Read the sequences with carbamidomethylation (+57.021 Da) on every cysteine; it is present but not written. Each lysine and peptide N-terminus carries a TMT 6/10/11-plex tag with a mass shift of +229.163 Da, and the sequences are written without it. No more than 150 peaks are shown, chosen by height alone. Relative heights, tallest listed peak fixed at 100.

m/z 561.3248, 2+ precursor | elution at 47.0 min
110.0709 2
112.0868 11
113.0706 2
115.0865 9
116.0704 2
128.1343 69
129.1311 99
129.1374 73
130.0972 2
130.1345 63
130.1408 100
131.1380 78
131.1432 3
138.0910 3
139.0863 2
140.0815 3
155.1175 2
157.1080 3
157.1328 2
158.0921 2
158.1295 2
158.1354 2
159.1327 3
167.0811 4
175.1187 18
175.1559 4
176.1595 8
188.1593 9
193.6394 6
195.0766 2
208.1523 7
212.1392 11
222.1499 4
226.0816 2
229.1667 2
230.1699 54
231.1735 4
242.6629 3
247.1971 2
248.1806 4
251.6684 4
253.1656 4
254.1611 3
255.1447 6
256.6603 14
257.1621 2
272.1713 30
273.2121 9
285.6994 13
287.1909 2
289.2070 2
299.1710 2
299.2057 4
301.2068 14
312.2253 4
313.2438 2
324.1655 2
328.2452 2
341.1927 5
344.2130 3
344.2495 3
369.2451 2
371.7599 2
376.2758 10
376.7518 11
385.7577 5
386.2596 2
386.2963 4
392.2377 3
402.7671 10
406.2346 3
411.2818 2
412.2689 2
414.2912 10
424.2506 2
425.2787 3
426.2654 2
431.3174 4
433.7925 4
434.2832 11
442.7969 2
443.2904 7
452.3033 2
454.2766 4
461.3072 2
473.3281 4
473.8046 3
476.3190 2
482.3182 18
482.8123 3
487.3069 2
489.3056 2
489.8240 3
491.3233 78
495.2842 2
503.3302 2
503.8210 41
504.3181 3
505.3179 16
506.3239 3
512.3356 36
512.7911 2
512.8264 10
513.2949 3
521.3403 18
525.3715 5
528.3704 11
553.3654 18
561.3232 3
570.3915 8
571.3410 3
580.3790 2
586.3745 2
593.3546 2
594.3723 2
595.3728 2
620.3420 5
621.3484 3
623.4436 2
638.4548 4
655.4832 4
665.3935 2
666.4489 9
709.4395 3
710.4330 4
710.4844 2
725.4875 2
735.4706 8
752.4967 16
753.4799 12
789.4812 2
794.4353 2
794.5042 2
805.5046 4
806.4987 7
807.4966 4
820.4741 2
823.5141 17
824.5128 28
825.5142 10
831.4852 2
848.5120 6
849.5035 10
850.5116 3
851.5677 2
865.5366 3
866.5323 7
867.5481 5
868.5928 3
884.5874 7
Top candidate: AIRIS(ph)PR (0.99)
Modifications: phosphorylation on S5 | Molecular formula: C43[13C]4H86N14[15N]O14P | Theoretical neutral mass: 1120.6321 Da | Share of listed intensity explained: 53% | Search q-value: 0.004 | Organism: Homo sapiens | Order not fixed by the main ion series: I4-S5
Fragment annotation: 112.0868 -> imm(R-NH3) | 128.1343 -> tag reporter | 129.1311 -> tag reporter | 129.1374 -> tag reporter | 130.1345 -> tag reporter | 130.1408 -> tag reporter | 131.1380 -> tag reporter | 131.1432 -> tag reporter | 157.1080 -> y1-H2O | 158.0921 -> y1-NH3 | 175.1187 -> y1 | 230.1699 -> intact tag | 231.1735 -> intact tag 13C | 254.1611 -> y2-H2O | 255.1447 -> y2-NH3 | 272.1713 -> y2 | 273.2121 -> a1 | 301.2068 -> b1 | 341.1927 -> y3-H3PO4 | 376.7518 -> b5-H3PO4²⁺ | 386.2963 -> a2 | 414.2912 -> b2 | 425.2787 -> b6-H3PO4²⁺ | 454.2766 -> y4-H3PO4 | 512.3356 -> parent-H3PO4²⁺ | 553.3654 -> b3-NH3 | 561.3232 -> parent²⁺ | 570.3915 -> b3 | 666.4489 -> b4-NH3 | 752.4967 -> b5-H3PO4

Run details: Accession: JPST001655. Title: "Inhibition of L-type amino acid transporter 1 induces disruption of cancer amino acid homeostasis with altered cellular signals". Biological source: Homo sapiens. Experimental condition: material: biliary tract cancer cells; strain: KKU-100; time: 30 min; extract: Fe(III)-IMAC phosphopeptide enrichment. Proteolytic enzyme: trypsin. Instrument used: Q Exactive.